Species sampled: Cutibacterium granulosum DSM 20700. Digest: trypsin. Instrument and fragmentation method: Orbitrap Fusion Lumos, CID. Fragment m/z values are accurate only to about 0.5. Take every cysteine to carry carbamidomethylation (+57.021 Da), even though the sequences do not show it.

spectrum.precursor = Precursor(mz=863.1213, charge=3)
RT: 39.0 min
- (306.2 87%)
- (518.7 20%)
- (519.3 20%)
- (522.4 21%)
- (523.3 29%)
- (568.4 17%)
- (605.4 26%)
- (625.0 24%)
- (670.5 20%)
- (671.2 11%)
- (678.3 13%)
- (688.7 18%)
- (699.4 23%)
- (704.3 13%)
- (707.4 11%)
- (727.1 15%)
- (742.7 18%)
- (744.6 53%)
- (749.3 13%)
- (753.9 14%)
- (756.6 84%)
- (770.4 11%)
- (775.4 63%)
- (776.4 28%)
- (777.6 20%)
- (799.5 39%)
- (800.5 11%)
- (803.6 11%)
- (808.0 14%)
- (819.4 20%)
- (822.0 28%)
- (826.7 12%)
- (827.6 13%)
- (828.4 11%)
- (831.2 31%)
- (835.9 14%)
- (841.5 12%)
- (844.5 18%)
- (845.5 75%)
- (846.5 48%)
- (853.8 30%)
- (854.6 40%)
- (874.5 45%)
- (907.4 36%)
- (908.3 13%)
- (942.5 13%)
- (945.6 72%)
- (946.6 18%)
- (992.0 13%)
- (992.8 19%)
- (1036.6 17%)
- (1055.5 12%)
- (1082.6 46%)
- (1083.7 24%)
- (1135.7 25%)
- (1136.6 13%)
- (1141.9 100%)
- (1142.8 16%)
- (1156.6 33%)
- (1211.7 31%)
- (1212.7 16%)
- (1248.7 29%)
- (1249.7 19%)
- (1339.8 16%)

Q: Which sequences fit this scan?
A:
1) AGVGREEAHEVIKEHAVAVALDMR [0.99]

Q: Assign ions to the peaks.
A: 306.2: y2; 568.4: b11++; 605.4: y5; 625.0: b12++; 670.5: y12++; 699.4: b7; 727.1: y13++; 744.6: b14-H2O++; 770.4: b8; 775.4: y7; 822.0: b15++; 874.5: y8; 907.4: b17++ or b9; 942.5: b18++; 945.6: y9; 946.6: y9 M+1; 992.0: b19++; 1036.6: b10; 1082.6: y10; 1083.7: y10 M+1; 1135.7: b11; 1136.6: b11 M+1; 1141.9: b22++; 1211.7: y11; 1212.7: y11 M+1; 1248.7: b12; 1249.7: b12 M+1; 1339.8: y12

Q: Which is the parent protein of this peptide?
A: Adenylosuccinate lyase (L860_00625, A0A9X5LUK2), residues 384 to 407.